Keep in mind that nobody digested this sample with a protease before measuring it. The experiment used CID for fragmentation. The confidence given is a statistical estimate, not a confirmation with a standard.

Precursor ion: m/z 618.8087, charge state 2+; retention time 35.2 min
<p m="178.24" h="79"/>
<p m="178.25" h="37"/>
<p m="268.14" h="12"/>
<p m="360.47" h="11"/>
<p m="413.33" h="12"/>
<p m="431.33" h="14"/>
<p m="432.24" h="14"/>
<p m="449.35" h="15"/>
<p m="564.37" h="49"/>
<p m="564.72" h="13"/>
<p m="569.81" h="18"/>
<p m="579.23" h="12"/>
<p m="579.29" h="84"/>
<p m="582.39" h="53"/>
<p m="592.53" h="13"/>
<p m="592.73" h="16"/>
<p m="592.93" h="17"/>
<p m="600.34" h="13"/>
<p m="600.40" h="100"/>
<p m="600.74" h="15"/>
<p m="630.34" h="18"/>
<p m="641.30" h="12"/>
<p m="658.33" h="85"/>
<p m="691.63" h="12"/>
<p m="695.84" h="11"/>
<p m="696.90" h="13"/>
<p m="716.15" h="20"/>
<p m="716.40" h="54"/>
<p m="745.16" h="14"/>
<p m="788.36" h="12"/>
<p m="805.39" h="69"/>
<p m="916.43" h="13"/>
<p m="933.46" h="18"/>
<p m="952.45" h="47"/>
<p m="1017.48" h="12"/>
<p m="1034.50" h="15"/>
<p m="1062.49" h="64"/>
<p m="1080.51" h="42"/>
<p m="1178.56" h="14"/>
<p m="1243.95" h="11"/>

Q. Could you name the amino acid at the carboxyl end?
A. Arginine (R)

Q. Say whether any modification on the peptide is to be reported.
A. No, nothing to report.

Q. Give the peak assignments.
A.
- 579.29: y4
- 952.45: y7 +FPE
- 1080.51: y8 +Q
- 432.24: b3 +RQF
- 658.33: b5 +PE
- 805.39: b6 +F
- 933.46: b7 +Q
- 1062.49: b8 +E
- 268.14: b2-NH3
- 641.30: b5-NH3
- 788.36: b6-NH3
- 916.43: b7-NH3
- 630.34: a5
- 1034.50: a8

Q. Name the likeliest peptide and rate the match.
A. RQFPEFQER (confidence 99%)

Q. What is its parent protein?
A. Nucleolar protein 4-like (NOL4L, Q96MY1), residues 225 to 233.

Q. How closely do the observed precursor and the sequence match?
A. A theoretical m/z of 618.8096 puts the error at -1.5 ppm.

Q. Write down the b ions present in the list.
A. b3, b5, b6, b7 and b8.